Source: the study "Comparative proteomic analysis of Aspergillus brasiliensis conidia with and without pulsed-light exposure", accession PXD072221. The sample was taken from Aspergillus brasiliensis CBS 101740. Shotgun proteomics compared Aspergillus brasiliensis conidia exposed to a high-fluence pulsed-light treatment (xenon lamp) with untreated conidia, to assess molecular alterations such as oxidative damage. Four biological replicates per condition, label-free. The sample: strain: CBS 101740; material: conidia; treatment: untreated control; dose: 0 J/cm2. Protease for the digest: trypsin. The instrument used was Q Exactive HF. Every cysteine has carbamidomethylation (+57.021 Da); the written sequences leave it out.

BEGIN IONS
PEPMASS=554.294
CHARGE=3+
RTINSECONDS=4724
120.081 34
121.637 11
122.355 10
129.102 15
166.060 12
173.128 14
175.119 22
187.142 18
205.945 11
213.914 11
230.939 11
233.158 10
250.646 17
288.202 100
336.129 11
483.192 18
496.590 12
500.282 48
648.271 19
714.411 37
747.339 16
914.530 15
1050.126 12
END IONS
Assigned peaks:
175.119	y1 +R
288.202	y2 +L
500.282	y4 +PD
250.646	y4^2+
714.411	y6 +TL
914.530	y8 +SL
648.271	b5
747.339	b6 +V
336.129	b3-H2O
483.192	b4-H2O
120.081	immonium F
Assignment: EHSFFVSLTLPDLR
Probability: 90%
Modified residues: none
Chemical formula: C77H117N19O22
Monoisotopic mass: 1659.8621 Da
Intensity explained: 69%
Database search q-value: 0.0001
Protein match: Pentafunctional AROM polypeptide (ASPBRDRAFT_506980, A0A1L9UP61)
Position in protein: 1051-1064
Taxon: Aspergillus brasiliensis
Measured neutral mass: 1659.860 Da
Order taken from the database: E1-F5, S7-L8, T9-L10, P11-D12